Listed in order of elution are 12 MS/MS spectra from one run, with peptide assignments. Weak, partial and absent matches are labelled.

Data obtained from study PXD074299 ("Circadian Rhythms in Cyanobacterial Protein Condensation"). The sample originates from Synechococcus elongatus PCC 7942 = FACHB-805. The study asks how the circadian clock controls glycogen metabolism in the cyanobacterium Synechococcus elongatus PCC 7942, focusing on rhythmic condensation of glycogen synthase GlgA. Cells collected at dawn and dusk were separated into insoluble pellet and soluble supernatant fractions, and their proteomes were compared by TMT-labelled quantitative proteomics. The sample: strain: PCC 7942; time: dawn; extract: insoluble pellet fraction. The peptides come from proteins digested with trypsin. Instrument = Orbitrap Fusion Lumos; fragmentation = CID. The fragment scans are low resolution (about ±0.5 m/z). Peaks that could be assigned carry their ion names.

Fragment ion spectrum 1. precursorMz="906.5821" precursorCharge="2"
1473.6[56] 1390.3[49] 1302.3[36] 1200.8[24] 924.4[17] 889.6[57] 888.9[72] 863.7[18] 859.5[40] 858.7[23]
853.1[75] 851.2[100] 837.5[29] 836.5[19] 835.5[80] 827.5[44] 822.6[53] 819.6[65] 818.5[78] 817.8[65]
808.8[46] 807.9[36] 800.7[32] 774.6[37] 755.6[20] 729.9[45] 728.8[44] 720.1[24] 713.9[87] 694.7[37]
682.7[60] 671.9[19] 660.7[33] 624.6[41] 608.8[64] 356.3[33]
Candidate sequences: not identified

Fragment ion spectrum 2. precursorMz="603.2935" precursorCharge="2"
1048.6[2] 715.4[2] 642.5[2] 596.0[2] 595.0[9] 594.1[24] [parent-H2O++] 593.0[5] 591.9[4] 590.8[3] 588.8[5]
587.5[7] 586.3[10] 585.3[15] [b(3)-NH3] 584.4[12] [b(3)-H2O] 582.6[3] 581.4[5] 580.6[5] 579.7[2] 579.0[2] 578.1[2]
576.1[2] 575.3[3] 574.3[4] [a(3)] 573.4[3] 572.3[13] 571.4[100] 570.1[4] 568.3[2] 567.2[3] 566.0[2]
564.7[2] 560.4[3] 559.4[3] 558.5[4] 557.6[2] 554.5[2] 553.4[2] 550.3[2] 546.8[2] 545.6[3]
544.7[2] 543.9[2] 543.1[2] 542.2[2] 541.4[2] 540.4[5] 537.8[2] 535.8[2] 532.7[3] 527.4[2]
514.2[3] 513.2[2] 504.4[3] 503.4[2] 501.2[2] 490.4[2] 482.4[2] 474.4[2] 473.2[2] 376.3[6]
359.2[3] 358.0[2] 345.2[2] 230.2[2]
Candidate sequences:
* [+229.1629]-DQEGGM[+15.9949]APR, highly likely
PTMs: a TMT 6/10/11-plex tag on the N-terminus and oxidation on M6
Chemical formula: C45[13C]4H81N14[15N]O18S
Intensity explained: 17%
Cleavages seen: 0 of 8
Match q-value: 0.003

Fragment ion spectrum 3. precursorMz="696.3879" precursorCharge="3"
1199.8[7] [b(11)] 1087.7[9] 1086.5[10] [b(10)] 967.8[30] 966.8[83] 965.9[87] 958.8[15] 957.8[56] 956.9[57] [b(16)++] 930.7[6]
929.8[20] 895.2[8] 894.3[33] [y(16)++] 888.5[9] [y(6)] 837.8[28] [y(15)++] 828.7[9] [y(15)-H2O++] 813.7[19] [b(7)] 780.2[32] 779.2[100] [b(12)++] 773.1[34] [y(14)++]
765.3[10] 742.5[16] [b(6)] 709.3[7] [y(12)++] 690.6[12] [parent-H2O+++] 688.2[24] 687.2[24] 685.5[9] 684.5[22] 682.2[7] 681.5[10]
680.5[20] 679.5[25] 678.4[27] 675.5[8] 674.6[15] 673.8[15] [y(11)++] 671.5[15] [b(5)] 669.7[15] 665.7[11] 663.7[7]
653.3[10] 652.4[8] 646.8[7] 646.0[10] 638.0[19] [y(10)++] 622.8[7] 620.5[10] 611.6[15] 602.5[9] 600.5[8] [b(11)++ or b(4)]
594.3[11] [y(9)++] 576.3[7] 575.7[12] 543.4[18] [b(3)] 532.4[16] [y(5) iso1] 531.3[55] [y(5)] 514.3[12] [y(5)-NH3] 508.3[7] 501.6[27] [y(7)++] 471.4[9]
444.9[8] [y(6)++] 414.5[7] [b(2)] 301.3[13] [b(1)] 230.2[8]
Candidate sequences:
* [+229.1629]-AIEGAAASGELK[+229.1629]PGSDR, almost certain
PTMs: a TMT 6/10/11-plex tag on the N-terminus and a TMT 6/10/11-plex tag on K12
Chemical formula: C83[13C]8H153N23[15N]2O30
Intensity explained: 45%
Cleavages seen: 11 of 16
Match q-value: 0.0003

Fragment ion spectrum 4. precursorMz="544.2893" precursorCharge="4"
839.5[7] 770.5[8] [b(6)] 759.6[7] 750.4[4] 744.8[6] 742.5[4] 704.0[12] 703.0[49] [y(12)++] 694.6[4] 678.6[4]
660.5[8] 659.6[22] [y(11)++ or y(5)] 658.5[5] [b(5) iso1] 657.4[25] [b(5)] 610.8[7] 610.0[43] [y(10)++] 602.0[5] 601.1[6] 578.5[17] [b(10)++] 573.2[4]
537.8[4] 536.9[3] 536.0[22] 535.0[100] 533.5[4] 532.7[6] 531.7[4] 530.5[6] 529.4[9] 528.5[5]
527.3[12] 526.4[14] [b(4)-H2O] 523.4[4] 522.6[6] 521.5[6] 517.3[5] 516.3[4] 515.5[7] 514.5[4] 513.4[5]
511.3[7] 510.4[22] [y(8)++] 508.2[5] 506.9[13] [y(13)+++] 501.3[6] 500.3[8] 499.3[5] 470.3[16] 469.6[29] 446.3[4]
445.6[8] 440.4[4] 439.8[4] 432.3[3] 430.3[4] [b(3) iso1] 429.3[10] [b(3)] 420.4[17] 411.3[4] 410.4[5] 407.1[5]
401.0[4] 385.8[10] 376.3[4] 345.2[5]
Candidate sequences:
* [+229.1629]-AGADIISVQAEAC[+57.0215]PHLHR, almost certain
PTMs: a TMT 6/10/11-plex tag on the N-terminus and carbamidomethylation on C13
Chemical formula: C90[13C]4H153N28[15N]O28S
Intensity explained: 34%
Cleavages seen: 5 of 17
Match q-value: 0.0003

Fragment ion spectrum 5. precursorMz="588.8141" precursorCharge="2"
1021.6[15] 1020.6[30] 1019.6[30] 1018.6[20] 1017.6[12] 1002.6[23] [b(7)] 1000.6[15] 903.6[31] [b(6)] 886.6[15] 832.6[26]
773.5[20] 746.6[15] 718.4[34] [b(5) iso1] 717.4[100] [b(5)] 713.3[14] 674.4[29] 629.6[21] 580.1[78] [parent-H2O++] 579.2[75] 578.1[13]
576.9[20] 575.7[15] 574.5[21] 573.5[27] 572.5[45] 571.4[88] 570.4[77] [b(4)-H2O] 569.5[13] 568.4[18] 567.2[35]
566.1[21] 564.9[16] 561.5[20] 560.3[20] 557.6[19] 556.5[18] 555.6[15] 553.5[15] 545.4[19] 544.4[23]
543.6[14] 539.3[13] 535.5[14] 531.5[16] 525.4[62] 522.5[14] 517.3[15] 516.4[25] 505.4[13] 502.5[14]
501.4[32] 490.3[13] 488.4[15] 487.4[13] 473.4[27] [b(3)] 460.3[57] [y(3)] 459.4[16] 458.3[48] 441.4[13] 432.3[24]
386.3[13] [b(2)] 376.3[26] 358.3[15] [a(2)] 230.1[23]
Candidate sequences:
* [+229.1629]-GVSDEWVR, highly likely
PTMs: a TMT 6/10/11-plex tag on the N-terminus
Chemical formula: C49[13C]4H82N13[15N]O16
Intensity explained: 27%
Cleavages seen: 5 of 7
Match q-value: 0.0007
Source protein: Phasin family protein (Synpcc7942_2355, Q31KN4)

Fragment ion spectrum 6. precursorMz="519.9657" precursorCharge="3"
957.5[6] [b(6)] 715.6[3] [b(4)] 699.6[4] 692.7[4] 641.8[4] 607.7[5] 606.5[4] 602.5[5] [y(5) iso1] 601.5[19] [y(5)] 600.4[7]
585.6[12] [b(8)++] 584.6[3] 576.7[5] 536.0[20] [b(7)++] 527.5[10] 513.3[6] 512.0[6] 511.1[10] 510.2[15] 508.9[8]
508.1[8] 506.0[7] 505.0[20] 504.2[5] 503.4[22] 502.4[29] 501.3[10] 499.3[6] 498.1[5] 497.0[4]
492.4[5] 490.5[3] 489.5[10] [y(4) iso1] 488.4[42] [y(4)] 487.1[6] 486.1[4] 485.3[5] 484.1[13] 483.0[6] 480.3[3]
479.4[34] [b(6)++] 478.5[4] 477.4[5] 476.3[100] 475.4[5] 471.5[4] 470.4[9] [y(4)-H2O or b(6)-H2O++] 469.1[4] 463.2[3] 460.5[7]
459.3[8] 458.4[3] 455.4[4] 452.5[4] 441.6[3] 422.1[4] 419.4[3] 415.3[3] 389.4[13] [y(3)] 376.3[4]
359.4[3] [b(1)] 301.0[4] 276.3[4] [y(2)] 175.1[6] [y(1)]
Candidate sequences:
* [+229.1629]-ELQDNQIVLTR, almost certain
PTMs: a TMT 6/10/11-plex tag on the N-terminus
Chemical formula: C64[13C]4H117N18[15N]O22
Intensity explained: 30%
Cleavages seen: 7 of 10
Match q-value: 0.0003

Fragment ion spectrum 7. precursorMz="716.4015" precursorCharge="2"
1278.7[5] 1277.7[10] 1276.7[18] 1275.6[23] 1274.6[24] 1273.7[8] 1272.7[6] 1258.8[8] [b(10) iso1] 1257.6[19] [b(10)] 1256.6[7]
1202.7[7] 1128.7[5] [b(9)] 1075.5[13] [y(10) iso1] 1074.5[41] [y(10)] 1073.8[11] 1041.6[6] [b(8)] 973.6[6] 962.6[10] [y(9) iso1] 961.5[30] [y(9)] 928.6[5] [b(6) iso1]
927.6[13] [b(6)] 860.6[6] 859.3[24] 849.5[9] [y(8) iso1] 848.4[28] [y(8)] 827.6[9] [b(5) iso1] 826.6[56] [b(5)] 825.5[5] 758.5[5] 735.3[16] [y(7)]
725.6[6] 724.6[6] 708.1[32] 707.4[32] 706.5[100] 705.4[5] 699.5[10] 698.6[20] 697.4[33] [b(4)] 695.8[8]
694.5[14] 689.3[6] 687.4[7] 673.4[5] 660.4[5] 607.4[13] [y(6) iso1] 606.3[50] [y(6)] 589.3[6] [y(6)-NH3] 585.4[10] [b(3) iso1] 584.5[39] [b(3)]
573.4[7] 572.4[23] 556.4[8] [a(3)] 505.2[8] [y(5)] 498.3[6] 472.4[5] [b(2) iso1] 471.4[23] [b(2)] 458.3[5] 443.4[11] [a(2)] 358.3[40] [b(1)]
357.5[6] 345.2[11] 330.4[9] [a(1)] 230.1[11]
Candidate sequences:
* [+229.1629]-QLLLETGGSER, almost certain
PTMs: a TMT 6/10/11-plex tag on the N-terminus
Chemical formula: C58[13C]4H107N16[15N]O21
Intensity explained: 52%
Cleavages seen: 9 of 10
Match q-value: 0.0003
Source protein: Uncharacterized protein SED0024 (SED0024, Q79PG5)

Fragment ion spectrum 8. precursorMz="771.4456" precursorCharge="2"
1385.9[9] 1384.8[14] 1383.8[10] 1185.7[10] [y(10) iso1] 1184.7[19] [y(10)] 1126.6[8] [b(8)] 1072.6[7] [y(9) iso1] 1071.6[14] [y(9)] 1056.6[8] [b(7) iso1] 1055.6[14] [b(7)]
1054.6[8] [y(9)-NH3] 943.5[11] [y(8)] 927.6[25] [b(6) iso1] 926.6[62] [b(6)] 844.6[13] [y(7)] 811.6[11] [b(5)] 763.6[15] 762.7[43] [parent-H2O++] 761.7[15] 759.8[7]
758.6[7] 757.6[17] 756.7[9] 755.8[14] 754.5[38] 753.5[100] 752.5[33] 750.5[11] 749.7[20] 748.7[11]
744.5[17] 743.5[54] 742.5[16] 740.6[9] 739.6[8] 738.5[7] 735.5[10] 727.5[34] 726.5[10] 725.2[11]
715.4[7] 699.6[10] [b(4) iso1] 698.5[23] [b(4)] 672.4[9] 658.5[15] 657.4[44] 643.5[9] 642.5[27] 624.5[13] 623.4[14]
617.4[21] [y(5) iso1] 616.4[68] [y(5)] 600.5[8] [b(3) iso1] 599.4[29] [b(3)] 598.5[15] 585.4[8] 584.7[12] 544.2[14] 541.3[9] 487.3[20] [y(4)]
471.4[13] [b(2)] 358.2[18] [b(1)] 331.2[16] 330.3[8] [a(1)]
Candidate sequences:
* [+229.1629]-QIQVLDEALQR, almost certain
PTMs: a TMT 6/10/11-plex tag on the N-terminus
Chemical formula: C64[13C]4H117N18[15N]O21
Intensity explained: 40%
Cleavages seen: 8 of 10
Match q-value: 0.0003

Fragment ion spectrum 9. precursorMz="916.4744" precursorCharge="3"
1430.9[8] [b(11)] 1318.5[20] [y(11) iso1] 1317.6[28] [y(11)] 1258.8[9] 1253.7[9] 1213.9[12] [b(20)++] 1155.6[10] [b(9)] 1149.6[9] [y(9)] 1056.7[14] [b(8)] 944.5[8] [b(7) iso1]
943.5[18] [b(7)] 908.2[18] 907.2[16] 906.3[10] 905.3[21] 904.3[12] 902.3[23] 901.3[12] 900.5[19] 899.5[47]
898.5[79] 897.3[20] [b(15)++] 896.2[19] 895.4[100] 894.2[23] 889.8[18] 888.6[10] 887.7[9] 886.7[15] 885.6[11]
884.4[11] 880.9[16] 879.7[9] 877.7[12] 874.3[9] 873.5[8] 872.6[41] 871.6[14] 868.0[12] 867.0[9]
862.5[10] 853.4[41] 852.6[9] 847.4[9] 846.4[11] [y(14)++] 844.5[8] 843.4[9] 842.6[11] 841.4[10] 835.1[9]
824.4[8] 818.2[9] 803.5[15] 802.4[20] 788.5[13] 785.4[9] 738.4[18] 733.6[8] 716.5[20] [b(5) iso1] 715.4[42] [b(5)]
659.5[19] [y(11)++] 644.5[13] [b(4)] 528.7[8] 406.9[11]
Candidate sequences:
* [+229.1629]-DSLVAPMLVQFPAGHEYLVEM[+15.9949]R, highly likely
PTMs: a TMT 6/10/11-plex tag on the N-terminus and oxidation on M21
Chemical formula: C121[13C]4H196N29[15N]O35S2
Intensity explained: 23%
Cleavages seen: 9 of 21
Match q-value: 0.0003

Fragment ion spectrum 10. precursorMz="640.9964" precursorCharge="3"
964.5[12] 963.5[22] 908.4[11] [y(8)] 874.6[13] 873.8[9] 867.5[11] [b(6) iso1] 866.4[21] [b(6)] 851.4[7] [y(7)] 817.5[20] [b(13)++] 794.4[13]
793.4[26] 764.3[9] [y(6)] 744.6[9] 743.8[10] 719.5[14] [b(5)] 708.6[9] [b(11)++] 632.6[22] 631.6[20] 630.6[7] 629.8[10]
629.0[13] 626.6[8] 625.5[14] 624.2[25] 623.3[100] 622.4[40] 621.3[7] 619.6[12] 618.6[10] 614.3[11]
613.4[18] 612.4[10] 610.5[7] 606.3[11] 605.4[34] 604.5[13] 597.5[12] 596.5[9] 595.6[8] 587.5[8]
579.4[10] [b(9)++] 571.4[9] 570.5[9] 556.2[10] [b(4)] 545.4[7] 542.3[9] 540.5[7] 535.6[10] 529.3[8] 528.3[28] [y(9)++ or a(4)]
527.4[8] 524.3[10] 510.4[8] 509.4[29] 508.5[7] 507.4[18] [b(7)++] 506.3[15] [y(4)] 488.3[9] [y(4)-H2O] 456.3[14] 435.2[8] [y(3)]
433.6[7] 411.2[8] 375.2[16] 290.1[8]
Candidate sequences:
* [+229.1629]-ALAAYFFGSEEAM[+15.9949]IR, highly likely
PTMs: a TMT 6/10/11-plex tag on the N-terminus and oxidation on M13
Chemical formula: C85[13C]4H134N19[15N]O25S
Intensity explained: 22%
Cleavages seen: 9 of 14
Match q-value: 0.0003

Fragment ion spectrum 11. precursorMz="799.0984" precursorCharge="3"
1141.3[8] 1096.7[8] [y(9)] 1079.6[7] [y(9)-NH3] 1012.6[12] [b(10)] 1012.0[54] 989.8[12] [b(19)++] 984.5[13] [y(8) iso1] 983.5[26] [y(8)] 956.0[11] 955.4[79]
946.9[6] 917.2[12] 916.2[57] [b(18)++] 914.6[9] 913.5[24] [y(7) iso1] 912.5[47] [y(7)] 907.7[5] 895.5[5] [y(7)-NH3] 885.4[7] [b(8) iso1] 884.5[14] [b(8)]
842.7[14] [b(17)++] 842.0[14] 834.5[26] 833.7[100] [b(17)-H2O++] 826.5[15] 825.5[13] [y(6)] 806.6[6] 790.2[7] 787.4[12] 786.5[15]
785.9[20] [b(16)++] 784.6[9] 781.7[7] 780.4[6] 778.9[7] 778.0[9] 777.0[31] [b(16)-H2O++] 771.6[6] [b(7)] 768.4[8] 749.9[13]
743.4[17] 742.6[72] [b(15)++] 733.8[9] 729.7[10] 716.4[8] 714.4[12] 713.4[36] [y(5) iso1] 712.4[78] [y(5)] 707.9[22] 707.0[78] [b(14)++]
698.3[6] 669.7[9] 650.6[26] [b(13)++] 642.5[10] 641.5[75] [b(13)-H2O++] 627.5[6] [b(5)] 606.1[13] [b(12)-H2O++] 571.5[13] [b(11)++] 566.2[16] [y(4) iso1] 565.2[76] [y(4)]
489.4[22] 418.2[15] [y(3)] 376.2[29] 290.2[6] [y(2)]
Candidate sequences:
* [+229.1629]-VGGLASGLGAESAIASLFFQDR, almost certain
PTMs: a TMT 6/10/11-plex tag on the N-terminus
Chemical formula: C104[13C]4H172N27[15N]O33
Intensity explained: 65%
Cleavages seen: 13 of 21
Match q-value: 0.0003

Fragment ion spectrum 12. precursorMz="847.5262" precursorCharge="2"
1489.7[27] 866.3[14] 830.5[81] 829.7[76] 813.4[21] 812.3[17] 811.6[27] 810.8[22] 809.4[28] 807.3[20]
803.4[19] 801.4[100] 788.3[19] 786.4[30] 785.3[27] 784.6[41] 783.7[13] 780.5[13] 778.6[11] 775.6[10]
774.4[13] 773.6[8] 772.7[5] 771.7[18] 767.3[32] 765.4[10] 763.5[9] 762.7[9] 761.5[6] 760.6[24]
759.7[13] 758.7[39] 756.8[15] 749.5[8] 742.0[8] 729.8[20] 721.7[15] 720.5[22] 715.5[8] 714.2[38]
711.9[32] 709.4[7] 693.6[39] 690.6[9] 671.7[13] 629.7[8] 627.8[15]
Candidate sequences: none found